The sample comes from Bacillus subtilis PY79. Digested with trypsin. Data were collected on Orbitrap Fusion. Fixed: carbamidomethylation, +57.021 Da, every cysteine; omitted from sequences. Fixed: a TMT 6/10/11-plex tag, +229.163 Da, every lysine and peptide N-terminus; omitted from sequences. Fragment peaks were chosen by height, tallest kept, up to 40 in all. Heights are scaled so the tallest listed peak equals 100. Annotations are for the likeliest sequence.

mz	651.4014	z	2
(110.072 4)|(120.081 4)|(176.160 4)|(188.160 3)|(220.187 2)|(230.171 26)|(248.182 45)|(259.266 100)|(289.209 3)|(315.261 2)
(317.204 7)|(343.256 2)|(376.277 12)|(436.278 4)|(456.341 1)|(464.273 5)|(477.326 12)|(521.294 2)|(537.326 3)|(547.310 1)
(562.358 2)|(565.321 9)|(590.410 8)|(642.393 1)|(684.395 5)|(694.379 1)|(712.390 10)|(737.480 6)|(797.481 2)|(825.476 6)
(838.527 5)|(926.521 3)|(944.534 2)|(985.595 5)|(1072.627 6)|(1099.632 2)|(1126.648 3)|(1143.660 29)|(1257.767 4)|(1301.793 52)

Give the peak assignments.
120.08 immonium F, 230.17 cleaved tag, 289.21 a1, 317.20 b1, 376.28 y1, 436.28 a2, 464.27 b2, 477.33 y2, 537.33 a3, 547.31 b3-H2O, 565.32 b3, 590.41 y3, 642.39 p-H2O²⁺, 684.40 a4, 694.38 b4-H2O, 712.39 b4, 737.48 y4, 797.48 a5, 825.48 b5, 838.53 y5, 926.52 b6, 985.60 y6, 1301.79 p

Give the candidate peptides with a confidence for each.
SFTFITK
Probability: 90%

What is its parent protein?
Large ribosomal subunit protein uL11 (rplK, Q06796), residues 65 to 71.

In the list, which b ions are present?
b1, b2, b3, b4, b5 and b6.

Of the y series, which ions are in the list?
y1, y2, y3, y4, y5 and y6.

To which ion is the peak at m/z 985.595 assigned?
The peak at m/z 985.595 is assigned to y6, which represents the last 6 residues (FTFITK), charge 1+.